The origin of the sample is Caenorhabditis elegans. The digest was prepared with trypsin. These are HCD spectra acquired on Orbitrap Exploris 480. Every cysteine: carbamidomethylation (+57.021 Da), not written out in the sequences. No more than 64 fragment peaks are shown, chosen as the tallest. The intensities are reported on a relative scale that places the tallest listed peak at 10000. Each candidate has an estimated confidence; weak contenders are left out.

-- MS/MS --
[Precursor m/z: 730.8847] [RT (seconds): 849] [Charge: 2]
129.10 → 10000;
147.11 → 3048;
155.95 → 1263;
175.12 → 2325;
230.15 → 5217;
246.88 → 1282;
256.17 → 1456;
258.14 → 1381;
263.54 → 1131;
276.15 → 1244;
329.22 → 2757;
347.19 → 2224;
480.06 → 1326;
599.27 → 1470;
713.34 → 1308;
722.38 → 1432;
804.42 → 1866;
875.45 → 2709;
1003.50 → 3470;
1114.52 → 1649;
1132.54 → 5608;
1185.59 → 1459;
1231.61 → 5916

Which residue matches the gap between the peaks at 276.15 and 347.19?
Gap: 71.04 | Match: alanine (A) | Residue mass: 71.04

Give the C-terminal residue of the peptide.
Residue: lysine (K).

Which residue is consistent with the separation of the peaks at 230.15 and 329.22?
The match is valine (V): gap 99.07, residue mass 99.07.

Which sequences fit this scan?
TKVEQAEQTVAEK (99%)

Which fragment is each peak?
{"129.10": "y1-H2O", "147.11": "y1", "230.15": "b2", "258.14": "y2-H2O", "276.15": "y2", "329.22": "b3", "347.19": "y3", "722.38": "parent-NH3++", "804.42": "y7", "875.45": "y8", "1003.50": "y9", "1114.52": "y10-H2O", "1132.54": "y10", "1185.59": "b11", "1231.61": "y11"}

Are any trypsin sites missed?
It contains 1, located after K2.

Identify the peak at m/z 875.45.
Identity of m/z 875.45: y8 - the last 8 residues (AEQTVAEK), charge 1+.